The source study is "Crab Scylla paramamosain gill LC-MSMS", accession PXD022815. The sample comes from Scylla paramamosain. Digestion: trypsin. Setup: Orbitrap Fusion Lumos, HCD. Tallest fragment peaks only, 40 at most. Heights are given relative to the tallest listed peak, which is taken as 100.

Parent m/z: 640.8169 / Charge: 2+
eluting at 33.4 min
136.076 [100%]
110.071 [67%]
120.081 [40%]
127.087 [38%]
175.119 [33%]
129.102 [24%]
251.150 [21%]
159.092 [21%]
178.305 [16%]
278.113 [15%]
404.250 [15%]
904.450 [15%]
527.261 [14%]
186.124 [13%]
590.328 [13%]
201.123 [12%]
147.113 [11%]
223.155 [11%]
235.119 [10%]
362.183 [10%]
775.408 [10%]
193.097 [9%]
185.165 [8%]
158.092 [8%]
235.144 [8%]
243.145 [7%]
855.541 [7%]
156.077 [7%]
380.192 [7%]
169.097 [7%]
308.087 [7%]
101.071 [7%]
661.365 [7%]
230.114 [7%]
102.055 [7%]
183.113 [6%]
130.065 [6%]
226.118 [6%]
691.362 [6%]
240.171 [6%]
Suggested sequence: GGYVENAWGSLK
Conf.: almost certain, 99%
Runners-up: n/a
Mods: none
Formula: C58H85N15O18
Monoisotopic mass: 1279.6197 Da
Share of listed intensity explained: 37%
Cleavages seen: 7 of 11
Protein's organism: Scylla paramamosain
Peaks accounted for:
Imm-E	102.055
y_1-H2O	129.102
Imm-Y	136.076
y_1	147.113
Imm-W	159.092
b_3	278.113
y_4	404.250
y_5	590.328
y_6	661.365
y_7	775.408
y_8	904.450